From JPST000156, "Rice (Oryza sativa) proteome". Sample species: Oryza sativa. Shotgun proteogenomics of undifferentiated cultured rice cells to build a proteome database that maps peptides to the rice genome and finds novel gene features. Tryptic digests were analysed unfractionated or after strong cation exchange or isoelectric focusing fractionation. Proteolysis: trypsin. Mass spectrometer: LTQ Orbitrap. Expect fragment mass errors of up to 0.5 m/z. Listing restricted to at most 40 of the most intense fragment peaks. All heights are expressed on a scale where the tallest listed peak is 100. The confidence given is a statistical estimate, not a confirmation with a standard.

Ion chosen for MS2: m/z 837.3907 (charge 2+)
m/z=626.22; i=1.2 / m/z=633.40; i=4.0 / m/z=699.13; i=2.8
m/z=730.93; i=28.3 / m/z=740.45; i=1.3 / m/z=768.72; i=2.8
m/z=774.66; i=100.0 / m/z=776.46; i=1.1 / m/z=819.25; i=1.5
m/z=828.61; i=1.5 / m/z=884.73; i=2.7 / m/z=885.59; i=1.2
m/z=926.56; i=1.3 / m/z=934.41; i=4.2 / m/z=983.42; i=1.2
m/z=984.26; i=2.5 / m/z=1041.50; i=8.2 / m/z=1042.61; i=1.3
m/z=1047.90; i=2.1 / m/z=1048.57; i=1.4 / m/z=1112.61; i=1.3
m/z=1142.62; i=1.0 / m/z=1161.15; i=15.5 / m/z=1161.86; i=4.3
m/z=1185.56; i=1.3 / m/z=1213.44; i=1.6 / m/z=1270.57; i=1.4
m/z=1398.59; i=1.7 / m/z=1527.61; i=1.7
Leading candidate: IRFYC(cam)WDTAGQEK [confident]
Elemental formula: C75H108N20O22S; Precursor error: +0.0 ppm; Intensity explained: 10%; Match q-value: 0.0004; Precursor neutral mass: 1672.767 Da; Order taken from the database: I1-C5, W6-D7, T8-G10, E12-K13
Ions assigned: b(7) at 1041.50 | y(8) at 934.41 | y(6) at 633.40 | b(11) at 1398.59 | b(10) at 1270.57 | b(7) isotope at 1042.61